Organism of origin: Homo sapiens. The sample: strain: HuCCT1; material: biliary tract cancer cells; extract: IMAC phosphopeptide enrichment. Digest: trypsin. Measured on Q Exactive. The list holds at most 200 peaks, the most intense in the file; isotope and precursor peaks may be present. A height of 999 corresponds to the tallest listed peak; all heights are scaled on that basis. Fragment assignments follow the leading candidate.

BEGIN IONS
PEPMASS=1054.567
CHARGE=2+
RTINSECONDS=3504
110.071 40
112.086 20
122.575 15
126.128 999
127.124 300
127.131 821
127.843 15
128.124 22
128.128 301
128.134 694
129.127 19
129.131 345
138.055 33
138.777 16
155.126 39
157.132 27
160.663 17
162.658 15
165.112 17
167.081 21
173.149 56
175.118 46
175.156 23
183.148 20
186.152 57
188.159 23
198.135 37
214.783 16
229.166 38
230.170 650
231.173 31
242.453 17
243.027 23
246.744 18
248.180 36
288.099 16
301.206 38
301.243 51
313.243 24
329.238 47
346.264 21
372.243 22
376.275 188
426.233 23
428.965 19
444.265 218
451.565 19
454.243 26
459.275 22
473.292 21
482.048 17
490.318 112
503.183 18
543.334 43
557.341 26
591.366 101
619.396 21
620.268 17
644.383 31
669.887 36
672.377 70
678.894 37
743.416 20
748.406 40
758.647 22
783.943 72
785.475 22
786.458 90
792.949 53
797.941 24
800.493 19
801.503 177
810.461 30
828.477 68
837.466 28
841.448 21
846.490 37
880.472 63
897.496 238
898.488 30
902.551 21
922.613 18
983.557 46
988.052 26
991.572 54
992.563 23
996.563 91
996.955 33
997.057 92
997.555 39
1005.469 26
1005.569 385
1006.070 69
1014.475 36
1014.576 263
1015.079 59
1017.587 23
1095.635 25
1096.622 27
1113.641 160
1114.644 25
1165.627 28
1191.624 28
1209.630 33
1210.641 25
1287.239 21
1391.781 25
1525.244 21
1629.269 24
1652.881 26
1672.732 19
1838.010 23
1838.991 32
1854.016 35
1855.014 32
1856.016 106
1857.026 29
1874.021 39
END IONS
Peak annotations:
| m/z | ion |
|---|---|
| 112.086 | imm(R-NH3) |
| 126.128 | reporter ion |
| 127.124 | reporter ion |
| 127.131 | reporter ion |
| 128.124 | reporter ion |
| 128.128 | reporter ion |
| 128.134 | reporter ion |
| 129.127 | reporter ion |
| 129.131 | reporter ion |
| 230.170 | tag ion |
| 231.173 | tag ion M+1 |
| 301.243 | a1 |
| 329.238 | b1 |
| 376.275 | y1 |
| 426.233 | int PLTN |
| 444.265 | b2 |
| 473.292 | y2-NH3 |
| 490.318 | y2 |
| 543.334 | b3 |
| 591.366 | y3 |
| 644.383 | a4 |
| 669.887 | y11-H3PO4 2+ |
| 672.377 | b4 |
| 783.943 | y13-H3PO4 2+ |
| 801.503 | y5 |
| 810.461 | b5-H2O |
| 828.477 | b5 |
| 841.448 | y14-H3PO4 2+ |
| 897.496 | b6-H3PO4 |
| 902.551 | y6 |
| 1005.569 | prec-H3PO4 2+ |
| 1006.070 | prec-H3PO4 2+ M+1 |
| 1095.635 | y9-H2O |
| 1096.622 | y9-NH3 |
| 1113.641 | y9 |
| 1114.644 | y9 M+1 |
| 1209.630 | b10-H3PO4 |
| 1210.641 | b10-H3PO4 M+1 |
Plausible peptides: {"(tmt)-VDVERS(ph)PGGTPLTNK(tmt)": 0.99}
Modifications: a TMT 6/10/11-plex tag on the N-terminus, phosphorylation on S6 and a TMT 6/10/11-plex tag on K15; Elemental formula: C82[13C]8H153N22[15N]2O31P; Monoisotopic mass: 2107.1080 Da; Explained intensity: 70%; Backbone bonds with an ion: 11 of 14; Measured neutral mass: 2107.119 Da; Stretches of unproven order: P7-G9, P11-L12